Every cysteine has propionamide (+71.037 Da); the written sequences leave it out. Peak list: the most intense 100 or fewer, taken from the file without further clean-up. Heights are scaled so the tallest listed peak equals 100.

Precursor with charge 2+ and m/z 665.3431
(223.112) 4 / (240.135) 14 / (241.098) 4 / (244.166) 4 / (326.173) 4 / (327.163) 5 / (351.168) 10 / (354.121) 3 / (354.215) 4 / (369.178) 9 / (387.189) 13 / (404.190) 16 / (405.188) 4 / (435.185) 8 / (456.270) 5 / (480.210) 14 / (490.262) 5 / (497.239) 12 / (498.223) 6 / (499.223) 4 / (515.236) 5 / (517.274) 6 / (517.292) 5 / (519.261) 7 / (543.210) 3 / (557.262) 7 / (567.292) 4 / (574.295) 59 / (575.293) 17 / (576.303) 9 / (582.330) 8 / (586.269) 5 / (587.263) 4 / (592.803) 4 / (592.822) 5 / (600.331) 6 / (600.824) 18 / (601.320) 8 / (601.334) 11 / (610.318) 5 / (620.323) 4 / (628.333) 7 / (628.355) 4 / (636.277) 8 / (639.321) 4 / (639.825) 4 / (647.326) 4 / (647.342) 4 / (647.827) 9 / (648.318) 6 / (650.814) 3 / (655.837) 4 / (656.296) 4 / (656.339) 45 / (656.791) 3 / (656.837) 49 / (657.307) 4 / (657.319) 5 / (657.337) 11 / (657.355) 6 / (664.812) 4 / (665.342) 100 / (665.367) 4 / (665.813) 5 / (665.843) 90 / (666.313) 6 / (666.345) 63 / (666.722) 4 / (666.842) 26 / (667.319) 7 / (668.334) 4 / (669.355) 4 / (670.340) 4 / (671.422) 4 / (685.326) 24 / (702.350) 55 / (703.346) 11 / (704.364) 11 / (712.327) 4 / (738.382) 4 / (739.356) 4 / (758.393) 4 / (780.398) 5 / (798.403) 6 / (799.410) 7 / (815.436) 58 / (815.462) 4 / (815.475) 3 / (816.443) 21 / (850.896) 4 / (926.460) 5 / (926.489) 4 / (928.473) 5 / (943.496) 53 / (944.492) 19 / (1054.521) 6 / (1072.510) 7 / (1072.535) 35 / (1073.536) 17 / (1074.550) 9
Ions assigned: 665.342 (precursor^2) | 665.843 (precursor^2 13C) | 666.345 (precursor^2 13C2) | 574.295 (y5) | 815.436 (y7) | 702.350 (y6) | 943.496 (y8) | 656.837 (precursor-NH3^2) | 656.339 (precursor-H2O^2) | 1072.535 (y9) | 666.842 (precursor^2 13C3) | 685.326 (y6-NH3) | 816.443 (y7 13C) | 944.492 (y8 13C) | 600.824 (y10^2) | 1073.536 (y9 13C) | 575.293 (y5 13C) | 404.190 (y3) | 240.135 (b2-H2O) | 387.189 (b3) | 497.239 (b4-H2O) | 657.337 (precursor-NH3^2 13C) | 369.178 (b3-H2O) | 628.333 (b5) | 557.262 (y5-NH3) | 498.223 (b4-NH3) | 517.274 (y4) | 1054.521 (y9-H2O) | 798.403 (y7-NH3) | 926.460 (y8-NH3) | 515.236 (b4) | 610.318 (b5-H2O) | 926.489 (b8) | 739.356 (b6-NH3) | 499.223 (b4-NH3 13C) | 738.382 (b6-H2O)
Call: EKEQLQGLNDR
ID confidence: 0.99
Modified residues: none
Bond coverage: 8 of 10
Peptide ends: one end was not made by the enzyme

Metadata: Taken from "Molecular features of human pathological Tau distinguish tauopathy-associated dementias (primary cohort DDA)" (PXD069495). Organism of origin: Homo sapiens. Sample details: material: cerebral cortex; clinical group: Alzheimer disease; extract: sarkosyl-insoluble fraction. The proteins had been digested by trypsin. The mass spectrometer used for acquisition was timsTOF Pro.